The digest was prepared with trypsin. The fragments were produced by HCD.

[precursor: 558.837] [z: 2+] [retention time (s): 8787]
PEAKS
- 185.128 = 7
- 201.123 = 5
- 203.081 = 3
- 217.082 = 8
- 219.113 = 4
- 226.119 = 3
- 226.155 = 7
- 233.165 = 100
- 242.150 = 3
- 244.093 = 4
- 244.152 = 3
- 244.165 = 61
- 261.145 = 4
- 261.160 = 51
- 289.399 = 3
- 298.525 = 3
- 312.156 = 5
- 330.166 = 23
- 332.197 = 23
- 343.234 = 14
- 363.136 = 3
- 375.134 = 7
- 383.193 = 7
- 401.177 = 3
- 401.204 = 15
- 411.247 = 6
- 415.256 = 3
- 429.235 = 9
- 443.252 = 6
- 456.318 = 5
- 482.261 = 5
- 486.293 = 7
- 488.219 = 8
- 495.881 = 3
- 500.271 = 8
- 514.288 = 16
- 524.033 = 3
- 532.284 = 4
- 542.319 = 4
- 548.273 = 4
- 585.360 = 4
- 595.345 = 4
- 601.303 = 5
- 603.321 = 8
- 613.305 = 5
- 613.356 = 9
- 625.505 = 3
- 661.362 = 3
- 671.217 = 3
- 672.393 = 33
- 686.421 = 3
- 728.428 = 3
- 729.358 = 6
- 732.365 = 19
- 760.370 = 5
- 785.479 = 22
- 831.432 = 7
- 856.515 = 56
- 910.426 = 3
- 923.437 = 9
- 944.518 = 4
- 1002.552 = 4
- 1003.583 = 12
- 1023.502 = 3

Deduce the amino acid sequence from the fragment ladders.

Precursor m/z = 558.837, charge = 2+, neutral mass = 1115.659 Da.

y series from the C-terminal end, starting value H2O + H+ (19.018):
y2 244.165: +225.147 = maybe K + P; order not shown
y3 343.234: +99.069 = V
y4 456.318: +113.084 = L/I
y5 585.360: +129.042 = E
y6 672.393: +87.033 = S
y7 785.479: +113.086 = L/I
y8 856.515: +71.036 = A
y9 1003.583: +147.068 = F
The whole peptide (MH+) lies 113.08 above the last y ion, matching L/I

b ladder as read from the N-terminus, with a proton (1.007) as the base:
b2 261.160: +260.153 = maybe F + L/I; order not shown
b3 332.197: +71.037 = A
b? 661.362: +329.165 = a gap that this step does not resolve

That gives LFALSELV[225.147]; these steps do not settle the rest. Each L may be isoleucine.

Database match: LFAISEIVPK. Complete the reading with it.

225.147 Da is PK, whose residues add up to 225.148.
Total: 1115.659 Da calculated, 1115.659 Da from the precursor.

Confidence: almost certain, 99%
Interpreted peaks: 244.17 -> y2, 343.23 -> y3, 456.32 -> y4, 585.36 -> y5, 672.39 -> y6, 785.48 -> y7, 856.52 -> y8, 1003.58 -> y9, 261.16 -> b2, 332.20 -> b3, 661.36 -> b6, 226.16 -> y2-H2O, 233.17 -> a2, 185.13 -> int AI, 201.12 -> int IS, 217.08 -> int SE, 219.11 -> int FA, 312.16 -> int ISE-H2O, 330.17 -> int ISE, 401.20 -> int AISE, 429.24 -> int SEIV, 443.25 -> int ISEI
Probable co-eluting peptide: MDQLIQLVEATQQR [z=3] - 375.13 -> b3, 488.22 -> b4, 532.28 -> y4, 601.30 -> b5, 603.32 -> y5, 729.36 -> b6, 732.37 -> y6, 831.43 -> y7, 944.52 -> y8